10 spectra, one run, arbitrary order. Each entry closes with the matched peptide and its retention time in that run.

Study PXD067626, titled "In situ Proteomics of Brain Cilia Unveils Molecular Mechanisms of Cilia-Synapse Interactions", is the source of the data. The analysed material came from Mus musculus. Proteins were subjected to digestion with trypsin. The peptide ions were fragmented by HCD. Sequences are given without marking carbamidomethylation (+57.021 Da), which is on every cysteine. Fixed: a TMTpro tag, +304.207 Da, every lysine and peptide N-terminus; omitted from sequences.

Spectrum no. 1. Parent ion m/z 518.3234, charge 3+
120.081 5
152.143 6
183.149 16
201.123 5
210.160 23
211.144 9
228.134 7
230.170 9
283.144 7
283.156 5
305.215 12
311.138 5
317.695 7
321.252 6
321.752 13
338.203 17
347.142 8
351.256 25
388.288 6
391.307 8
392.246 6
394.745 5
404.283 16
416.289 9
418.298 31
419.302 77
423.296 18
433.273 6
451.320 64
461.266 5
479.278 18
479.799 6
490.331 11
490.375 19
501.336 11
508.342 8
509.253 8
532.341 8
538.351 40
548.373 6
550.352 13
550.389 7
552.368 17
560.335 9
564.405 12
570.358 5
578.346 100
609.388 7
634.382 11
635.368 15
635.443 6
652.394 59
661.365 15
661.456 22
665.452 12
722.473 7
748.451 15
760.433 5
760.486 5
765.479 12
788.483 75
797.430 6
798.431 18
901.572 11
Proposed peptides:
1. SSVPLLNSK (prob. 0.99)
Assigned peaks:
120.081 5 unassigned
152.143 6 unassigned
183.149 16 int. PL-CO
201.123 5 unassigned
210.160 23 unassigned
211.144 9 int. PL
228.134 7 int. LN
230.170 9 unassigned
283.144 7 unassigned
283.156 5 unassigned
305.215 12 cleaved tag
311.138 5 unassigned
317.695 7 y3-H2O++
321.252 6 unassigned
321.752 13 unassigned
338.203 17 unassigned
347.142 8 unassigned
351.256 25 unassigned
388.288 6 unassigned
391.307 8 unassigned
392.246 6 b1
394.745 5 unassigned
404.283 16 unassigned
416.289 9 unassigned
418.298 31 unassigned
419.302 77 unassigned
423.296 18 int. VPLL
433.273 6 unassigned
451.320 64 y1
461.266 5 b2-H2O
479.278 18 b2
479.799 6 y6-NH3++
490.331 11 unassigned
490.375 19 unassigned
501.336 11 unassigned
508.342 8 unassigned
509.253 8 unassigned
532.341 8 unassigned
538.351 40 y2
548.373 6 unassigned
550.352 13 a3
550.389 7 unassigned
552.368 17 unassigned
560.335 9 b3-H2O
564.405 12 unassigned
570.358 5 unassigned
578.346 100 b3
609.388 7 unassigned
634.382 11 y3-H2O
635.368 15 y3-NH3
635.443 6 unassigned
652.394 59 y3
661.365 15 unassigned
661.456 22 unassigned
665.452 12 unassigned
722.473 7 unassigned
748.451 15 y4-NH3
760.433 5 unassigned
760.486 5 a5
765.479 12 y4
788.483 75 b5
797.430 6 unassigned
798.431 18 unassigned
901.572 11 b6
Eluted at 54.5 min

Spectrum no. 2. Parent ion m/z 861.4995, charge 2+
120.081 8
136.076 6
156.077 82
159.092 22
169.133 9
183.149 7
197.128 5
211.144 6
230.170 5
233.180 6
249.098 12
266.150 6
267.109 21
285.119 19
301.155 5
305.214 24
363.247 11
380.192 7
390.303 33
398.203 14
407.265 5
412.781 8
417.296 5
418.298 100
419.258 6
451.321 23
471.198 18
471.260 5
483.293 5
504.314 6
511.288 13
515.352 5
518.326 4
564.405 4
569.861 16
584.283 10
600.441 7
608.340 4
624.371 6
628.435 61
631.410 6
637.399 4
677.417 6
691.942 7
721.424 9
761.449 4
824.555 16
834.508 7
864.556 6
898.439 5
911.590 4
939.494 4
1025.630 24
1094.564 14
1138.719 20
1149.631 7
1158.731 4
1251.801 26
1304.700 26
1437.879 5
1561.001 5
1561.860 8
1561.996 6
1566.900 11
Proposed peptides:
1. IPLPVSNILWEH (prob. 0.99)
Assigned peaks:
120.081 8 unassigned
136.076 6 unassigned
156.077 82 y1
159.092 22 imm. W
169.133 9 int. PV-CO
183.149 7 int. PL-CO
197.128 5 int. PV
211.144 6 int. PL
230.170 5 unassigned
233.180 6 unassigned
249.098 12 unassigned
266.150 6 unassigned
267.109 21 y2-H2O
285.119 19 y2
301.155 5 unassigned
305.214 24 cleaved tag
363.247 11 unassigned
380.192 7 unassigned
390.303 33 a1
398.203 14 int. PVSN
407.265 5 int. PLPV
412.781 8 unassigned
417.296 5 unassigned
418.298 100 b1
419.258 6 unassigned
451.321 23 unassigned
471.198 18 y3
471.260 5 unassigned
483.293 5 unassigned
504.314 6 unassigned
511.288 13 int. PVSNI
515.352 5 b2
518.326 4 unassigned
564.405 4 unassigned
569.861 16 unassigned
584.283 10 y4
600.441 7 a3
608.340 4 int. PLPVSN
624.371 6 int. PVSNIL
628.435 61 b3
631.410 6 unassigned
637.399 4 unassigned
677.417 6 unassigned
691.942 7 unassigned
721.424 9 unassigned
761.449 4 unassigned
824.555 16 b5
834.508 7 unassigned
864.556 6 unassigned
898.439 5 y7
911.590 4 b6
939.494 4 unassigned
1025.630 24 b7
1094.564 14 y9
1138.719 20 b8
1149.631 7 unassigned
1158.731 4 unassigned
1251.801 26 b9
1304.700 26 y11
1437.879 5 b10
1561.001 5 unassigned
1561.860 8 unassigned
1561.996 6 unassigned
1566.900 11 unassigned
Eluted at 82.0 min

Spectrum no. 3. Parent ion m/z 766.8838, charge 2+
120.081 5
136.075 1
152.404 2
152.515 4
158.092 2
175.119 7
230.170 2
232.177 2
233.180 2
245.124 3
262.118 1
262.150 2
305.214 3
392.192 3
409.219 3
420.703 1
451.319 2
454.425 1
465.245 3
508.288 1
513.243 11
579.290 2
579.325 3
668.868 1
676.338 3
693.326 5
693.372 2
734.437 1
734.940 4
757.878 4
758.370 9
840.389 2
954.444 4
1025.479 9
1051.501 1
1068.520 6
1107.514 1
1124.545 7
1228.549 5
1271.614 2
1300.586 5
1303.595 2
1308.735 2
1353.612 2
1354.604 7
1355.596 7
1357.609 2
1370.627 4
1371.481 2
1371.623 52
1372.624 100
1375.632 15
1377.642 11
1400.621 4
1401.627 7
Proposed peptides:
1. CNNFNAVFSR (prob. 0.99)
Assigned peaks:
120.081 5 imm. F
136.075 1 unassigned
152.404 2 unassigned
152.515 4 unassigned
158.092 2 y1-NH3
175.119 7 y1
230.170 2 unassigned
232.177 2 unassigned
233.180 2 unassigned
245.124 3 y2-NH3
262.118 1 unassigned
262.150 2 y2
305.214 3 cleaved tag
392.192 3 y3-NH3
409.219 3 y3
420.703 1 unassigned
451.319 2 unassigned
454.425 1 unassigned
465.245 3 b1
508.288 1 y4
513.243 11 unassigned
579.290 2 b2
579.325 3 y5
668.868 1 unassigned
676.338 3 y6-NH3
693.326 5 b3
693.372 2 y6
734.437 1 unassigned
734.940 4 unassigned
757.878 4 precursor-H2O++
758.370 9 precursor-NH3++
840.389 2 unassigned
954.444 4 b5
1025.479 9 b6
1051.501 1 y9-NH3
1068.520 6 y9
1107.514 1 b7-NH3
1124.545 7 b7
1228.549 5 unassigned
1271.614 2 b8
1300.586 5 unassigned
1303.595 2 unassigned
1308.735 2 unassigned
1353.612 2 unassigned
1354.604 7 unassigned
1355.596 7 unassigned
1357.609 2 unassigned
1370.627 4 unassigned
1371.481 2 unassigned
1371.623 52 unassigned
1372.624 100 unassigned
1375.632 15 unassigned
1377.642 11 unassigned
1400.621 4 unassigned
1401.627 7 unassigned
Eluted at 47.1 min

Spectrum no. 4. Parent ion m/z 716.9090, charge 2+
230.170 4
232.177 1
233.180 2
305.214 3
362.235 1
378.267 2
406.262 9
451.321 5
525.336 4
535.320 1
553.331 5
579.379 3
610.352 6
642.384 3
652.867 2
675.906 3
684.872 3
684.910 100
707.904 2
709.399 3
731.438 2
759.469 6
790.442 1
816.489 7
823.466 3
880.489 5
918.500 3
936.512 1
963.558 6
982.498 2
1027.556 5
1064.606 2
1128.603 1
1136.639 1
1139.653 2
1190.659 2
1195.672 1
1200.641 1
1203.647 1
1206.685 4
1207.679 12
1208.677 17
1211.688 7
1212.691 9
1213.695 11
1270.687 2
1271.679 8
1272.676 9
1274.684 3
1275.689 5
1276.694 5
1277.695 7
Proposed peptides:
1. TFGPM[+15.9949]QK (prob. 0.90)
2. TFGP[+15.9949]MQK (prob. 0.05)
Positional isomers that this scan does not fully resolve.
Assigned peaks under the best match:
230.170 4 unassigned
232.177 1 unassigned
233.180 2 unassigned
305.214 3 cleaved tag
362.235 1 unassigned
378.267 2 a1
406.262 9 b1
451.321 5 y1
525.336 4 a2
535.320 1 b2-H2O
553.331 5 b2
579.379 3 y2
610.352 6 b3
642.384 3 unassigned
652.867 2 unassigned
675.906 3 unassigned
684.872 3 unassigned
684.910 100 precursor-CH4SO++
707.904 2 precursor-H2O++
709.399 3 unassigned
731.438 2 unassigned
759.469 6 y4-CH4SO
790.442 1 b5-CH4SO
816.489 7 y5-CH4SO
823.466 3 y4
880.489 5 y5
918.500 3 b6-CH4SO
936.512 1 unassigned
963.558 6 y6-CH4SO
982.498 2 b6
1027.556 5 y6
1064.606 2 unassigned
1128.603 1 unassigned
1136.639 1 unassigned
1139.653 2 unassigned
1190.659 2 unassigned
1195.672 1 unassigned
1200.641 1 unassigned
1203.647 1 unassigned
1206.685 4 unassigned
1207.679 12 unassigned
1208.677 17 unassigned
1211.688 7 unassigned
1212.691 9 unassigned
1213.695 11 unassigned
1270.687 2 unassigned
1271.679 8 unassigned
1272.676 9 unassigned
1274.684 3 unassigned
1275.689 5 unassigned
1276.694 5 unassigned
1277.695 7 unassigned
Eluted at 31.8 min

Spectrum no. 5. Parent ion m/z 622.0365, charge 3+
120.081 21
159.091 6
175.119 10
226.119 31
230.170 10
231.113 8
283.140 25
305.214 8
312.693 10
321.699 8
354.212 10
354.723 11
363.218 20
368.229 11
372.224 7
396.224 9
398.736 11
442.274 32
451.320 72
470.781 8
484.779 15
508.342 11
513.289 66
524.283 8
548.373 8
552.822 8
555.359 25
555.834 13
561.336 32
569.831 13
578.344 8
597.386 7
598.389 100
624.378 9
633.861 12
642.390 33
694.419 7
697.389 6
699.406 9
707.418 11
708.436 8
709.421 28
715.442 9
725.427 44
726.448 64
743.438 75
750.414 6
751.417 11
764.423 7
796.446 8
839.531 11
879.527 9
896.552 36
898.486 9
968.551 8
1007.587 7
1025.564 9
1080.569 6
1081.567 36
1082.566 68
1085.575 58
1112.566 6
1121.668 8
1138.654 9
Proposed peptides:
1. HLSTPQGLQFK (prob. 0.99)
Assigned peaks:
120.081 21 imm. F
159.091 6 unassigned
175.119 10 unassigned
226.119 31 int. PQ
230.170 10 unassigned
231.113 8 unassigned
283.140 25 int. PQG
305.214 8 cleaved tag
312.693 10 b3-H2O++
321.699 8 b3++
354.212 10 unassigned
354.723 11 unassigned
363.218 20 b4-H2O++
368.229 11 unassigned
372.224 7 b4++
396.224 9 int. PQGL
398.736 11 unassigned
442.274 32 b1
451.320 72 y1
470.781 8 unassigned
484.779 15 b6++
508.342 11 unassigned
513.289 66 b7++
524.283 8 int. PQGLQ
548.373 8 unassigned
552.822 8 y7-NH3++
555.359 25 b2
555.834 13 unassigned
561.336 32 y7++
569.831 13 b8++
578.344 8 unassigned
597.386 7 unassigned
598.389 100 y2
624.378 9 b3-H2O
633.861 12 b9++
642.390 33 b3
694.419 7 unassigned
697.389 6 unassigned
699.406 9 unassigned
707.418 11 unassigned
708.436 8 y3-H2O
709.421 28 y3-NH3
715.442 9 a4
725.427 44 b4-H2O
726.448 64 y3
743.438 75 b4
750.414 6 unassigned
751.417 11 unassigned
764.423 7 unassigned
796.446 8 unassigned
839.531 11 y4
879.527 9 y5-NH3
896.552 36 y5
898.486 9 unassigned
968.551 8 b6
1007.587 7 y6-NH3
1025.564 9 b7
1080.569 6 unassigned
1081.567 36 unassigned
1082.566 68 unassigned
1085.575 58 unassigned
1112.566 6 unassigned
1121.668 8 y7
1138.654 9 b8
Eluted at 54.7 min

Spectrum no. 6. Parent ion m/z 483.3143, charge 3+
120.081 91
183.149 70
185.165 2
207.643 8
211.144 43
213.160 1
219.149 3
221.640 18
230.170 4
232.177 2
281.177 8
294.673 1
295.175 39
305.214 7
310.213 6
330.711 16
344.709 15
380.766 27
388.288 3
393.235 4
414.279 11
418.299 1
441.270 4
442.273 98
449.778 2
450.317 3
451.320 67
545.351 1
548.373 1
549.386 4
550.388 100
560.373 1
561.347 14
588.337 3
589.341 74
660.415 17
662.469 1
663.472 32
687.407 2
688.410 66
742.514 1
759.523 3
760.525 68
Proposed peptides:
1. HFVPLVK (prob. 0.99)
Assigned peaks:
120.081 91 imm. F
183.149 70 int. PL-CO
185.165 2 int. LV-CO
207.643 8 unassigned
211.144 43 int. PL
213.160 1 int. LV
219.149 3 unassigned
221.640 18 b1++
230.170 4 unassigned
232.177 2 unassigned
281.177 8 unassigned
294.673 1 unassigned
295.175 39 b2++
305.214 7 cleaved tag
310.213 6 int. VPL
330.711 16 unassigned
344.709 15 b3++
380.766 27 y4++
388.288 3 unassigned
393.235 4 b4++
414.279 11 a1
418.299 1 unassigned
441.270 4 unassigned
442.273 98 b1
449.778 2 b5++
450.317 3 unassigned
451.320 67 y1
545.351 1 unassigned
548.373 1 unassigned
549.386 4 unassigned
550.388 100 y2
560.373 1 unassigned
561.347 14 a2
588.337 3 unassigned
589.341 74 b2
660.415 17 a3
662.469 1 unassigned
663.472 32 y3
687.407 2 unassigned
688.410 66 b3
742.514 1 y4-H2O
759.523 3 unassigned
760.525 68 y4
Eluted at 59.2 min

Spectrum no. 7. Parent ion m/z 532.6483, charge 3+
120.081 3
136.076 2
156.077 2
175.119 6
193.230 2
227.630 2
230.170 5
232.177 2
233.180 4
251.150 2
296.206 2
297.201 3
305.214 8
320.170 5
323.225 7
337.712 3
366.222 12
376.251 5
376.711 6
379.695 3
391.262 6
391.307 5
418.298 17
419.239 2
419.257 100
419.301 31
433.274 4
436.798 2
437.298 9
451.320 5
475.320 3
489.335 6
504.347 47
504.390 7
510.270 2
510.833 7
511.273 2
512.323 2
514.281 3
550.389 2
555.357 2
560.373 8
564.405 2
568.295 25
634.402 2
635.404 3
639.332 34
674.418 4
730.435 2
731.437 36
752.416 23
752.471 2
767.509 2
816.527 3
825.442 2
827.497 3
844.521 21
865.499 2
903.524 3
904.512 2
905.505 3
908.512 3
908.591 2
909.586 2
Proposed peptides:
1. ALANGLIAGGHAAR (prob. 0.99)
Assigned peaks:
120.081 3 unassigned
136.076 2 unassigned
156.077 2 unassigned
175.119 6 y1
193.230 2 unassigned
227.630 2 y4++
230.170 5 unassigned
232.177 2 unassigned
233.180 4 unassigned
251.150 2 unassigned
296.206 2 unassigned
297.201 3 unassigned
305.214 8 cleaved tag
320.170 5 y7++
323.225 7 unassigned
337.712 3 unassigned
366.222 12 unassigned
376.251 5 b1
376.711 6 y8++
379.695 3 unassigned
391.262 6 unassigned
391.307 5 unassigned
418.298 17 unassigned
419.239 2 unassigned
419.257 100 unassigned
419.301 31 unassigned
433.274 4 unassigned
436.798 2 unassigned
437.298 9 unassigned
451.320 5 unassigned
475.320 3 unassigned
489.335 6 b2
504.347 47 unassigned
504.390 7 unassigned
510.270 2 y11-NH3++
510.833 7 unassigned
511.273 2 y5
512.323 2 unassigned
514.281 3 unassigned
550.389 2 unassigned
555.357 2 unassigned
560.373 8 b3
564.405 2 unassigned
568.295 25 y6
634.402 2 unassigned
635.404 3 unassigned
639.332 34 y7
674.418 4 b4
730.435 2 unassigned
731.437 36 b5
752.416 23 y8
752.471 2 unassigned
767.509 2 unassigned
816.527 3 a6
825.442 2 unassigned
827.497 3 b6-NH3
844.521 21 b6
865.499 2 y9
903.524 3 unassigned
904.512 2 unassigned
905.505 3 unassigned
908.512 3 unassigned
908.591 2 unassigned
909.586 2 unassigned
Eluted at 38.4 min

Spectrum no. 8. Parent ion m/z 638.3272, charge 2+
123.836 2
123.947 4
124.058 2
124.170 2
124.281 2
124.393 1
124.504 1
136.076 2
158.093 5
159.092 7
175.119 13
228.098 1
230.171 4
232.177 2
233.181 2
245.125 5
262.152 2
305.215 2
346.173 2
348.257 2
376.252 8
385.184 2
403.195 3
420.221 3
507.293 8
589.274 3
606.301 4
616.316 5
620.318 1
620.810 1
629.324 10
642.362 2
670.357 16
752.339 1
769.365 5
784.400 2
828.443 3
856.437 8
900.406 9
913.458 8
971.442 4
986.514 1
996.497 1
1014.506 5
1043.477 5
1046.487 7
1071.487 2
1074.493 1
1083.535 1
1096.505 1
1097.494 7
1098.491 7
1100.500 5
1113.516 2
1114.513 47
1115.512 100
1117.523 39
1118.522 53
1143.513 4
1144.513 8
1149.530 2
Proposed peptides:
1. AMYWGTSR (prob. 0.99)
Assigned peaks:
123.836 2 unassigned
123.947 4 unassigned
124.058 2 unassigned
124.170 2 unassigned
124.281 2 unassigned
124.393 1 unassigned
124.504 1 unassigned
136.076 2 imm. Y
158.093 5 y1-NH3
159.092 7 imm. W
175.119 13 y1
228.098 1 unassigned
230.171 4 unassigned
232.177 2 unassigned
233.181 2 unassigned
245.125 5 y2-NH3
262.152 2 y2
305.215 2 cleaved tag
346.173 2 y3-NH3
348.257 2 a1
376.252 8 b1
385.184 2 y6++
403.195 3 y4-NH3
420.221 3 y4
507.293 8 b2
589.274 3 y5-NH3
606.301 4 y5
616.316 5 unassigned
620.318 1 unassigned
620.810 1 unassigned
629.324 10 precursor-H2O++
642.362 2 a3
670.357 16 b3
752.339 1 y6-NH3
769.365 5 y6
784.400 2 unassigned
828.443 3 a4
856.437 8 b4
900.406 9 y7
913.458 8 b5
971.442 4 unassigned
986.514 1 a6
996.497 1 b6-H2O
1014.506 5 b6
1043.477 5 unassigned
1046.487 7 unassigned
1071.487 2 unassigned
1074.493 1 unassigned
1083.535 1 b7-H2O
1096.505 1 unassigned
1097.494 7 unassigned
1098.491 7 unassigned
1100.500 5 unassigned
1113.516 2 unassigned
1114.513 47 unassigned
1115.512 100 unassigned
1117.523 39 unassigned
1118.522 53 unassigned
1143.513 4 unassigned
1144.513 8 unassigned
1149.530 2 unassigned
Eluted at 38.0 min

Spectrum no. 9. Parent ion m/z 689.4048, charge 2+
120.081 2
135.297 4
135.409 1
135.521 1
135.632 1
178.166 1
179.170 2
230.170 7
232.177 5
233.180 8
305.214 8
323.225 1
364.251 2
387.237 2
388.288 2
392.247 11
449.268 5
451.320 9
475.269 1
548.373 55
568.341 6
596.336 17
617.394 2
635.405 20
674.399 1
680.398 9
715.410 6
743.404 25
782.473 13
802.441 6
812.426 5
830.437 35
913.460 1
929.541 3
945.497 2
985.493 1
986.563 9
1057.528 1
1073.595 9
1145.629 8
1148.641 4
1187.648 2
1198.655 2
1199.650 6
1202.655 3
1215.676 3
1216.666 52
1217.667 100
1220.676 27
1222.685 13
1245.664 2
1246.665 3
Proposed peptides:
1. SGFFSPK (prob. 0.99)
Assigned peaks:
120.081 2 imm. F
135.297 4 unassigned
135.409 1 unassigned
135.521 1 unassigned
135.632 1 unassigned
178.166 1 unassigned
179.170 2 unassigned
230.170 7 unassigned
232.177 5 unassigned
233.180 8 unassigned
305.214 8 cleaved tag
323.225 1 unassigned
364.251 2 a1
387.237 2 unassigned
388.288 2 unassigned
392.247 11 b1
449.268 5 b2
451.320 9 y1
475.269 1 unassigned
548.373 55 y2
568.341 6 a3
596.336 17 b3
617.394 2 y3-H2O
635.405 20 y3
674.399 1 unassigned
680.398 9 precursor-H2O++
715.410 6 a4
743.404 25 b4
782.473 13 y4
802.441 6 a5
812.426 5 b5-H2O
830.437 35 b5
913.460 1 unassigned
929.541 3 y5
945.497 2 unassigned
985.493 1 unassigned
986.563 9 y6
1057.528 1 unassigned
1073.595 9 unassigned
1145.629 8 unassigned
1148.641 4 unassigned
1187.648 2 unassigned
1198.655 2 unassigned
1199.650 6 unassigned
1202.655 3 unassigned
1215.676 3 unassigned
1216.666 52 unassigned
1217.667 100 unassigned
1220.676 27 unassigned
1222.685 13 unassigned
1245.664 2 unassigned
1246.665 3 unassigned
Eluted at 53.1 min

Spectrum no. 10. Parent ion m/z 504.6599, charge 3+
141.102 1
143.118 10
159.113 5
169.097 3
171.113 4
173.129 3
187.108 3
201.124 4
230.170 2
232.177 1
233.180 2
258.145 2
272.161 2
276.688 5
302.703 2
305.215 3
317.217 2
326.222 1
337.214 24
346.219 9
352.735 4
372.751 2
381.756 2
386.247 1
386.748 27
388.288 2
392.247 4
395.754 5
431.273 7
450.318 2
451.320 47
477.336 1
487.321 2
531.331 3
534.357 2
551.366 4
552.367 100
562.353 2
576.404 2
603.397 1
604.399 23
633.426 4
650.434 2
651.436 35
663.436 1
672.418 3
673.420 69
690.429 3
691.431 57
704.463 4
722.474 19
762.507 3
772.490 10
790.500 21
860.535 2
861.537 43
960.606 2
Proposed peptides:
1. SLVSVAVTK (prob. 0.99)
Assigned peaks:
141.102 1 unassigned
143.118 10 int. VA-CO
159.113 5 int. VS-CO
169.097 3 int. VS-H2O
171.113 4 int. VA
173.129 3 int. VT-CO
187.108 3 int. VS
201.124 4 int. VT
230.170 2 unassigned
232.177 1 unassigned
233.180 2 unassigned
258.145 2 int. SVA
272.161 2 int. AVT
276.688 5 y2++
302.703 2 unassigned
305.215 3 cleaved tag
317.217 2 y3-H2O++
326.222 1 y3++
337.214 24 unassigned
346.219 9 unassigned
352.735 4 y4-H2O++
372.751 2 unassigned
381.756 2 unassigned
386.247 1 unassigned
386.748 27 unassigned
388.288 2 unassigned
392.247 4 b1
395.754 5 unassigned
431.273 7 unassigned
450.318 2 unassigned
451.320 47 y1
477.336 1 a2
487.321 2 b2-H2O
531.331 3 unassigned
534.357 2 y2-H2O
551.366 4 unassigned
552.367 100 y2
562.353 2 unassigned
576.404 2 a3
603.397 1 unassigned
604.399 23 b3
633.426 4 y3-H2O
650.434 2 unassigned
651.436 35 y3
663.436 1 a4
672.418 3 unassigned
673.420 69 b4-H2O
690.429 3 unassigned
691.431 57 b4
704.463 4 y4-H2O
722.474 19 y4
762.507 3 a5
772.490 10 b5-H2O
790.500 21 b5
860.535 2 unassigned
861.537 43 b6
960.606 2 b7
Eluted at 60.3 min